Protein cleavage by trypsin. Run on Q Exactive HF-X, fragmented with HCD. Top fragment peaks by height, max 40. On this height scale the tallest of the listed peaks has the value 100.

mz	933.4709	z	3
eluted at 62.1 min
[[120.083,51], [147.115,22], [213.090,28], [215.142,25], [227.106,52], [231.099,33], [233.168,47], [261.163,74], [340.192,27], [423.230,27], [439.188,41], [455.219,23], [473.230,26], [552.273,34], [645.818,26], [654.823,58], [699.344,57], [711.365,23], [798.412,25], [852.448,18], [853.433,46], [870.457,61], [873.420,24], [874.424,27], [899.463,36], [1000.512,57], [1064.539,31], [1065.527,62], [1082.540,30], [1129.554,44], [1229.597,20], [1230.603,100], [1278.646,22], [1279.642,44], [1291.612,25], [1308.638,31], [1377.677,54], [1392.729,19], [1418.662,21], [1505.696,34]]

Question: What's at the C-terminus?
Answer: Lysine, i.e. K.

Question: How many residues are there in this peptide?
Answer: The peptide is 24 residues long.

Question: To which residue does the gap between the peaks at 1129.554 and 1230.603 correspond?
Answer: Difference 101.049, in line with threonine (T) (residue mass 101.048).

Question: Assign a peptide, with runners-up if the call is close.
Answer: QGTTVHFVPDPEIFTETTVFEFEK - 0.99

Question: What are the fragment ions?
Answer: immonium F 120.08; y1 147.12; int. PD 213.09; int. PE 227.11; int. TE 231.10; int. IF-CO 233.17; int. IF 261.16; int. PEI 340.19; y3 423.23; int. PDPE 439.19; int. DPEI 455.22; y4 552.27; b12-H2O++ 645.82; b12++ 654.82; y5 699.34; b13++ 711.37; y6 798.41; b8-H2O 852.45; b8-NH3 853.43; b8 870.46; y7 899.46; y8 1000.51; b10-H2O 1064.54; b10 1082.54; y9 1129.55; y10 1230.60; b12-NH3 1291.61; b12 1308.64; y11 1377.68

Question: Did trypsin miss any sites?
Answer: There are none.

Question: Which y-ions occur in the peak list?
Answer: y1, y3, y4, y5, y6, y7, y8, y9, y10 and y11.